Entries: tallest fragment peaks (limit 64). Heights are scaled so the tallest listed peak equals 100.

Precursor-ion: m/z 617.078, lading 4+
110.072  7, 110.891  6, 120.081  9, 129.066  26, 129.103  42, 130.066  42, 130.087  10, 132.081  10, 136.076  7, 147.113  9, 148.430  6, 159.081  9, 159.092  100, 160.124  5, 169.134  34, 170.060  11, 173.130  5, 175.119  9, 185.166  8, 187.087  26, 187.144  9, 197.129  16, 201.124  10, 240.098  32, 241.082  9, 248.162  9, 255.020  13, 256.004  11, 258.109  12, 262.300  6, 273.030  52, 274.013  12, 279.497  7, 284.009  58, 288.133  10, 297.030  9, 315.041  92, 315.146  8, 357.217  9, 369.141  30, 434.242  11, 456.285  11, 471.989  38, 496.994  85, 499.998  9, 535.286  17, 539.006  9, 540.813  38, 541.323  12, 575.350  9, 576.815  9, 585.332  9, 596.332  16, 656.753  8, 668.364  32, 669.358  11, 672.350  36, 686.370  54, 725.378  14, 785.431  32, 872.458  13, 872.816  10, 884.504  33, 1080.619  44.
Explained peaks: y1 +K at 147.11 | y2 +T at 248.16 | y3 +W at 434.24 | y4 +T at 535.29 | y5 +H at 672.35 | y6 +L at 785.43 | y7 +V at 884.50 | y9 +PV at 1080.62 | y9++ at 540.81 | y11++ +EQ at 669.36 | b3 +KLD at 357.22 | b4 +V at 456.29 | b5 +E at 585.33 | b6 +T at 686.37 | b7 +W at 872.46 | y1-H2O at 129.10 | y1-NH3 at 130.09 | y10-NH3++ at 596.33 | b6-H2O at 668.36 | imm(H) at 110.07 | imm(W) at 159.09
Sequences that fit:
- KLDVETWQQEQPVVLHTWTK (almost certain)
Monoisotopic mass: 2464.2751 Da | Matched intensity: 40% | Bonds covered: 14 of 19 | Protein match: Zinc finger ZZ-type and EF-hand domain-containing protein 1 (ZZEF1, O43149) | Position in protein: 1078-1097 | Protein's organism: Homo sapiens | Order taken from the database: K1-D3, E10-Q11, P12-V13

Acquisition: Source species: Homo sapiens. Enzyme used for proteolysis: trypsin. Fragmentation by HCD.